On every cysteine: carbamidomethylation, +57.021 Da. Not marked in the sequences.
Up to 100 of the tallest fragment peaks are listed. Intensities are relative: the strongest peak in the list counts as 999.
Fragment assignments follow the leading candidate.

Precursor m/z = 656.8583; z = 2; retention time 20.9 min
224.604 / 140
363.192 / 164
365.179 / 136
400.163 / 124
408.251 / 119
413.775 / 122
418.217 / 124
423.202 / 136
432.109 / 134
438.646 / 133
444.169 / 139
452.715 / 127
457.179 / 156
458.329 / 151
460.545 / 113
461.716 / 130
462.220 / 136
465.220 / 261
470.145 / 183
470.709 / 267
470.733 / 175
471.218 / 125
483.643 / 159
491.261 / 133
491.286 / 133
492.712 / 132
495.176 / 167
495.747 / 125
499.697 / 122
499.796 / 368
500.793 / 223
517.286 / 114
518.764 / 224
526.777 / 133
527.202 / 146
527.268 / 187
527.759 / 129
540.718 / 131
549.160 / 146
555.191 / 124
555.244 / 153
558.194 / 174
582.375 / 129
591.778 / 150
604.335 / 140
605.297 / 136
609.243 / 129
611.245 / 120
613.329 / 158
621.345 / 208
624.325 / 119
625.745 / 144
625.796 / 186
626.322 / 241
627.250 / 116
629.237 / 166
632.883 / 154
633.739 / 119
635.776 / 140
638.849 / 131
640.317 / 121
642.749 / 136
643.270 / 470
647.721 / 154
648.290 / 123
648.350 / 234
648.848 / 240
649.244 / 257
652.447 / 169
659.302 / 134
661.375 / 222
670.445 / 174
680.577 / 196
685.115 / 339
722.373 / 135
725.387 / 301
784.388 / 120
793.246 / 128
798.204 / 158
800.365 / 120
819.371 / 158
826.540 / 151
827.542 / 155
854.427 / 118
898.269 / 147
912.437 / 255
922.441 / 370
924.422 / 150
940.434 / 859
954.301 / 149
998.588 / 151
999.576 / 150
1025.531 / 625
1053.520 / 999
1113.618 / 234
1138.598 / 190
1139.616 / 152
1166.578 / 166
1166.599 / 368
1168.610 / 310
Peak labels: 670.45 y6; 826.54 y7 +R; 413.78 y7 2+; 998.59 y9 +GD; 499.80 y9 2+; 1113.62 y10 +D; 621.35 y11 2+ +Q; 643.27 b6; 940.43 b9 +PLS; 470.73 b9 2+; 1053.52 b10 +I; 527.27 b10 2+; 1166.60 b11 +L; 652.45 y6-H2O; 491.29 y9-NH3 2+; 470.15 b5-NH3; 922.44 b9-H2O; 461.72 b9-H2O 2+; 462.22 b9-NH3 2+; 518.76 b10-NH3 2+; 912.44 a9; 1025.53 a10; 648.35 precursor-NH3 2+; 648.85 precursor-NH3 2+ M+1; 827.54 y7 M+1
Best hit: AQDGDRPLSILK
How sure: 0.99
Alternative assignments: n/a
Elemental formula: C56H97N17O19 | Theoretical neutral mass: 1311.7147 Da | Measured neutral mass: 1311.702 Da | Specificity: one end was not made by the enzyme

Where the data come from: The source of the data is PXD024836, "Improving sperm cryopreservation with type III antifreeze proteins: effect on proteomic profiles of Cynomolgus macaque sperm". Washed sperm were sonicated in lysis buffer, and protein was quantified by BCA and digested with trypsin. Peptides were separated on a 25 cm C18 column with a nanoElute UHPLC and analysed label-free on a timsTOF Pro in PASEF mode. Experimental condition: organism: Macaca fascicularis; material: sperm. Digested with trypsin. Instrument of acquisition: timsTOF Pro.